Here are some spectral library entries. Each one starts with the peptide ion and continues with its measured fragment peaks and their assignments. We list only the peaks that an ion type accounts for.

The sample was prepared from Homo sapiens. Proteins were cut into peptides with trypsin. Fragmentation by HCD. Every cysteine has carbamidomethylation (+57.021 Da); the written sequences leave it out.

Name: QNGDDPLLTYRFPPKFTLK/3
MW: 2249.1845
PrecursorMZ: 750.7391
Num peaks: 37
120.081 54 Imm-F
129.103 149 y1-H2O+
130.086 69 y1-NH3+
147.113 111 y1+
183.149 89 internal PL-CO
211.144 74 internal PL
225.099 81 b2-H2O+
226.082 209 b2-NH3+
243.109 69 b2+
260.197 74 y2+
283.104 75 b3-NH3+
288.083 56 internal GDD
361.245 97 y3+
397.145 71 b4-H2O+
398.129 61 b4-NH3+
508.315 83 y4+
512.174 256 b5-H2O+
610.210 72 b6-NH3+
648.881 66 y10++
684.405 46 internal PPKFTL
699.402 270 y11++
744.734 470 p-H2O+++
745.067 737 p-NH3+++
755.945 230 y12++
812.487 104 y13++
830.516 98 y7+
852.008 65 y14-H2O++
852.504 97 y14-NH3++
861.013 854 y14++
861.514 999 y14++ isotope
918.528 193 y15++
976.042 62 y16++
977.587 51 y8+
996.045 48 y17-NH3++
1004.553 233 y17++
1061.568 70 y18++
1062.074 104 y18++ isotope
Conf.: confident

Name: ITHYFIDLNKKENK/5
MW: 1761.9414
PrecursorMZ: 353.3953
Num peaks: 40
110.072 100 Imm-H
120.081 320 Imm-F
129.103 336 y1-H2O+
130.087 64 y1-NH3+
136.076 188 Imm-Y
147.113 93 y1+
201.124 366 internal ID-CO
221.104 35 internal TH-H2O
229.118 138 internal ID
239.114 520 internal TH
243.145 74 y2-H2O+
244.130 26 y2-NH3+
261.156 172 y2+
273.135 25 internal HY-CO
291.844 76 y7+++
301.130 25 internal HY
371.715 25 y6-H2O++
372.205 134 y6-NH3++
380.720 177 y6++
384.168 100 internal THY-H2O
390.199 62 y3+
402.178 999 internal THY
428.753 69 y7-NH3++
437.262 323 y7++
448.199 33 internal HYF
485.770 195 y8-H2O++
486.266 280 y8-NH3++
494.776 845 y8++
500.282 84 y4-H2O+
501.273 61 y4-NH3+
515.263 31 b4+
518.293 188 y4+
542.311 60 y9-H2O++
549.247 525 internal THYF
551.320 121 y9++
551.821 123 y9++ isotope
646.390 143 y5+
662.330 94 b5+
743.407 72 y6-NH3+
760.435 158 y6+
Conf.: confident

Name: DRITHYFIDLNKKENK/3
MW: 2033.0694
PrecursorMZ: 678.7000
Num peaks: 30
110.072 151 Imm-H
120.081 479 Imm-F
129.103 309 y1-H2O+
136.076 804 Imm-Y
147.113 128 y1+
243.146 97 y2-H2O+
261.156 216 y2+
312.167 449 b5++
390.198 105 y3+
393.699 748 b6++
467.233 562 b7++
486.270 128 b4+
518.295 176 y4+
523.775 113 b8++
581.288 516 b9++
623.327 999 b5+
640.353 108 y15+++
646.390 98 y5+
672.694 278 p-H2O+++
673.026 520 p-NH3+++
760.431 208 y6+
786.391 288 b6+
873.516 146 y7+
887.468 123 b14++
933.462 155 b7+
944.489 107 b15++
988.543 434 y8+
1101.626 232 y9+
1161.569 161 b9+
1248.703 149 y10+
Conf.: confident

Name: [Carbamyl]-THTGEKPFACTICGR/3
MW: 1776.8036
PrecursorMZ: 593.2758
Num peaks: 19
217.135 135 internal PF-CO
239.114 479 internal HT
245.130 110 internal PF
264.109 206 b2-H2O+
282.119 152 b2+
340.161 64 b6-H2O++
392.172 197 y3+
505.255 260 y4+
541.250 122 y9++
587.273 48 p-H2O+++
605.296 62 y10++
606.301 439 y5+
698.336 265 y12++
748.852 468 y13++
766.335 519 y6+
837.369 545 y7+
984.438 248 y8+
1012.483 53 b9+
1081.492 999 y9+
Conf.: confident